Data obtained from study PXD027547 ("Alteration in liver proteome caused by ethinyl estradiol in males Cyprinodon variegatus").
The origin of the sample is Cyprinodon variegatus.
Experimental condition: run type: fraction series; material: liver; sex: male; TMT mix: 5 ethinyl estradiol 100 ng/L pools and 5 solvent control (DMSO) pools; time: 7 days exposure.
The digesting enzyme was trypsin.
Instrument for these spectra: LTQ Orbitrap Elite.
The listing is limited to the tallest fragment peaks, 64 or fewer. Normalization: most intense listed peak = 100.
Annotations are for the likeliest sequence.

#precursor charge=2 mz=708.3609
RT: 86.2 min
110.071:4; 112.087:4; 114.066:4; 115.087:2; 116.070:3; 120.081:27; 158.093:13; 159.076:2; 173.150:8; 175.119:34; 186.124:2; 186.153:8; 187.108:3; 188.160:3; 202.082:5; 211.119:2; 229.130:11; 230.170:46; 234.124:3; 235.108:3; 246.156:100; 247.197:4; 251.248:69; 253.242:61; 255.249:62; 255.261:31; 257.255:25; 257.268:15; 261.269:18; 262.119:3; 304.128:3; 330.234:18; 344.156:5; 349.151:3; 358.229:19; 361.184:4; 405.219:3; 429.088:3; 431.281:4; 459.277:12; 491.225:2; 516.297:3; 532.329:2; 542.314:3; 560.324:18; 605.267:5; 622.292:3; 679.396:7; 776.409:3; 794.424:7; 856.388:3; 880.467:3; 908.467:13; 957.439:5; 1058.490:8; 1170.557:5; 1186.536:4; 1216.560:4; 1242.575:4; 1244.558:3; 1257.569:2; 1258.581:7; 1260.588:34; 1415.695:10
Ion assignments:
175.119,y1
246.156,y2
361.184,y3
622.292,y5
856.388,y7
957.439,y8
1058.490,y9
358.229,b1
459.277,b2
560.324,b3
794.424,b5
908.467,b6
1170.557,b8
158.093,y1-NH3
229.130,y2-NH3
344.156,y3-NH3
491.225,y4-NH3
605.267,y5-NH3
542.314,b3-H2O
776.409,b5-H2O
330.234,a1
431.281,a2
532.329,a3
880.467,a6
202.082,int SN
234.124,int NF-CO
235.108,int FS
262.119,int NF
349.151,int FSN
112.087,imm R-NH3
120.081,imm F
230.170,cleaved tag
Interpretation: [+229.1629]-QTTFSNFDAR
Estimated confidence: almost certain, 99%
Next best: none
Modifications: a TMT 6/10/11-plex tag on the N-terminus
Theoretical neutral mass: 1414.7044 Da
Precursor mass error: +2.0 ppm
Matched intensity: 49%
Residues the ladder does not order: F4-S5